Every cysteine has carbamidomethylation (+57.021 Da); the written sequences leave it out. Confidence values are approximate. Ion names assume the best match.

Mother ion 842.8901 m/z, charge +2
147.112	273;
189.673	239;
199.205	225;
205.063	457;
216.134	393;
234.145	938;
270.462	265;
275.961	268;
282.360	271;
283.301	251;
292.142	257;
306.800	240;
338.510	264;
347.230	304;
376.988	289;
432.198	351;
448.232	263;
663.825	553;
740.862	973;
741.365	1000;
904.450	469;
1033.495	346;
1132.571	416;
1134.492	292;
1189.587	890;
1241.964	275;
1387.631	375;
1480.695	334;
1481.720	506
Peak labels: y1 +K = 147.112 | y2 +S = 234.145 | y3 +I = 347.230 | y7 = 904.450 | y8 +E = 1033.495 | y9 +V = 1132.571 | y10 +G = 1189.587 | y11^2+ +H = 663.825 | y13^2+ +PG = 740.862 | b2 +GM[Oxidation] = 205.063 | y2-18 = 216.134 | b5-64 = 432.198 | b13-64 = 1387.631 | int PGH = 292.142 | int PGHGV = 448.232 | y13^2+ iso1 = 741.365
Peptide: GM[Oxidation]PGHGVEWNEQISK
Match probability: 0.99
Modifications: oxidation on M2
Error: -1.1 ppm
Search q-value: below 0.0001
From protein: Peptidase S9, prolyl oligopeptidase active site domain protein (Fjoh_0636, A5FM97)
Position in protein: 444-458
Stretches of unproven order: G1-M2, P3-G4, W9-Q12

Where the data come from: The sample was prepared from Flavobacterium johnsoniae UW101. Recorded for this sample: strain: UW101; extract: SDS-PAGE gel bands, trypsin digest. Peptides were produced with trypsin as the protease. Instrument = Orbitrap Fusion Lumos.